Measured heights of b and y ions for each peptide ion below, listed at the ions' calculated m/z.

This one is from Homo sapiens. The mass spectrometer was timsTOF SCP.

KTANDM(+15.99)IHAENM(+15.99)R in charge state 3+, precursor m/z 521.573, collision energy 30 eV
mass_to_charge: 230.150 height: 54 id: b2
mass_to_charge: 301.187 height: 71 id: b3
mass_to_charge: 322.154 height: 17 id: y2
mass_to_charge: 387.172 height: 86 id: y6 2+
mass_to_charge: 415.230 height: 56 id: b4
mass_to_charge: 436.197 height: 38 id: y3
mass_to_charge: 464.221 height: 68 id: b8 2+
mass_to_charge: 517.231 height: 66 id: y8 2+
mass_to_charge: 530.257 height: 33 id: b5
mass_to_charge: 564.261 height: 39 id: b10 2+
mass_to_charge: 565.240 height: 57 id: y4
mass_to_charge: 574.745 height: 6 id: y9 2+
mass_to_charge: 621.283 height: 59 id: b11 2+
mass_to_charge: 631.766 height: 66 id: y10 2+
mass_to_charge: 636.277 height: 92 id: y5
mass_to_charge: 667.285 height: 100 id: y11 2+
mass_to_charge: 677.292 height: 34 id: b6
mass_to_charge: 717.809 height: 77 id: y12 2+
mass_to_charge: 773.336 height: 14 id: y6
mass_to_charge: 790.376 height: 43 id: b7
mass_to_charge: 1033.455 height: 39 id: y8
mass_to_charge: 1148.482 height: 12 id: y9
mass_to_charge: 1262.525 height: 6 id: y10

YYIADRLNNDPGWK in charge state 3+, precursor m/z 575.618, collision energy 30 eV
mass_to_charge: 327.134 height: 54 id: b2
mass_to_charge: 333.192 height: 20 id: y2
mass_to_charge: 390.214 height: 20 id: y3
mass_to_charge: 440.218 height: 14 id: b3
mass_to_charge: 487.266 height: 76 id: y4
mass_to_charge: 511.255 height: 22 id: b4
mass_to_charge: 550.286 height: 32 id: y9 2+
mass_to_charge: 602.293 height: 13 id: y5
mass_to_charge: 607.799 height: 36 id: y10 2+
mass_to_charge: 626.282 height: 25 id: b5
mass_to_charge: 643.318 height: 31 id: y11 2+
mass_to_charge: 699.860 height: 100 id: y12 2+
mass_to_charge: 716.336 height: 27 id: y6
mass_to_charge: 781.392 height: 23 id: y13 2+
mass_to_charge: 782.383 height: 19 id: b6
mass_to_charge: 1099.564 height: 14 id: y9

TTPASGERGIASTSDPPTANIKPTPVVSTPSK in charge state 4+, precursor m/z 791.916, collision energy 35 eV
mass_to_charge: 331.198 height: 78 id: y3
mass_to_charge: 371.193 height: 92 id: b4
mass_to_charge: 458.225 height: 97 id: b5
mass_to_charge: 519.277 height: 58 id: y5
mass_to_charge: 615.310 height: 69 id: b13 2+
mass_to_charge: 684.398 height: 64 id: y13 2+
mass_to_charge: 814.467 height: 50 id: y8
mass_to_charge: 818.967 height: 59 id: y16 2+
mass_to_charge: 857.411 height: 75 id: b9
mass_to_charge: 867.493 height: 92 id: y17 2+
mass_to_charge: 925.007 height: 100 id: y18 2+
mass_to_charge: 956.456 height: 61 id: b20 2+
mass_to_charge: 968.523 height: 67 id: y19 2+
mass_to_charge: 1012.567 height: 30 id: y10
mass_to_charge: 1019.047 height: 79 id: y20 2+
mass_to_charge: 1062.563 height: 47 id: y21 2+
mass_to_charge: 1140.662 height: 59 id: y11

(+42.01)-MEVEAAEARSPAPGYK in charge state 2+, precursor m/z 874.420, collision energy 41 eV
mass_to_charge: 303.101 height: 80 id: b2
mass_to_charge: 402.169 height: 57 id: b3
mass_to_charge: 464.250 height: 100 id: y4
mass_to_charge: 531.212 height: 52 id: b4
mass_to_charge: 632.340 height: 64 id: y6
mass_to_charge: 673.286 height: 59 id: b6
mass_to_charge: 719.372 height: 7 id: y7
mass_to_charge: 802.329 height: 80 id: b7
mass_to_charge: 875.473 height: 62 id: y8
mass_to_charge: 1029.467 height: 35 id: b9
mass_to_charge: 1075.553 height: 18 id: y10
mass_to_charge: 1146.590 height: 47 id: y11